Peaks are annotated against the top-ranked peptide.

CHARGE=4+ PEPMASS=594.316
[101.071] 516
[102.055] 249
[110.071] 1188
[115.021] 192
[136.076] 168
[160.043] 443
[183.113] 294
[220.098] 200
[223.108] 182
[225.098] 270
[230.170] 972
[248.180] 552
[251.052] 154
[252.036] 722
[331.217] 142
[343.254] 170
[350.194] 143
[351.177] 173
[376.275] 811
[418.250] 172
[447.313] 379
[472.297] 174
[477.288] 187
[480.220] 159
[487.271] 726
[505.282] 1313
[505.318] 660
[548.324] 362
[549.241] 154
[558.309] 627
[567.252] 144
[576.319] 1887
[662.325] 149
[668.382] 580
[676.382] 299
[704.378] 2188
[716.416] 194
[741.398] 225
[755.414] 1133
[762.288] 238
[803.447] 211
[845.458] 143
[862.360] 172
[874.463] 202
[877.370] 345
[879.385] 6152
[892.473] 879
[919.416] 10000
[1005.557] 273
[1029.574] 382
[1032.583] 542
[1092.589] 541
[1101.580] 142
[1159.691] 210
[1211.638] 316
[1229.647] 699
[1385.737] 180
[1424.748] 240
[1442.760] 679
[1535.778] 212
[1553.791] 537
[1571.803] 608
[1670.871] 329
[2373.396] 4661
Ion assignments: b5 (704.38), b4 (576.32), b3 (505.28), imm. H (110.07), y4 (755.41), tag ion (230.17), y5 (892.47), y1 (376.28), b3-H2O (487.27), y8 (1229.65), y11 (1442.76), y2 (505.32), b4-H2O (558.31), y12 (1571.80), y3 (668.38), y7 (1092.59), y12-H2O (1553.79), imm. Q (101.07), a4 (548.32), y13 (1670.87), y8-H2O (1211.64), a5 (676.38), y6 (1005.56), imm. E (102.06), y11-H2O (1424.75), b6 (803.45), y5-H2O (874.46), a3 (477.29), y10 (1385.74), int(GGVH) (351.18), b2 (418.25), imm. Y (136.08), b1 (331.22)
Suggested sequence: [TMT6plex]-TSSAQVEGGVHSLHSYEK[TMT6plex] (99%)
Mods: a TMT 6/10/11-plex tag on the N-terminus and a TMT 6/10/11-plex tag on K18 | Bond coverage: 16 of 17 | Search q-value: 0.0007 | From protein: Inosine-5'-monophosphate dehydrogenase 2 (IMPDH2, P12268) | Location: 494-511 | Taxon: Homo sapiens | Observed mass: 2373.235 Da

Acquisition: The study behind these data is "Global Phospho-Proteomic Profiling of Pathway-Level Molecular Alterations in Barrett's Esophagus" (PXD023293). Taxonomy: Homo sapiens. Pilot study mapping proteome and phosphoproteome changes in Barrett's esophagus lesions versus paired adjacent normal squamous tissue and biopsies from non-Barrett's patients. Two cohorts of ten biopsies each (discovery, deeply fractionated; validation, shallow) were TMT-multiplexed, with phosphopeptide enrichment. Proteins were proteolysed with trypsin. Which instrument? Q Exactive HF-X. The peak lists were processed by MaxQuant, which moves fragments of known charge to their 1+ m/z.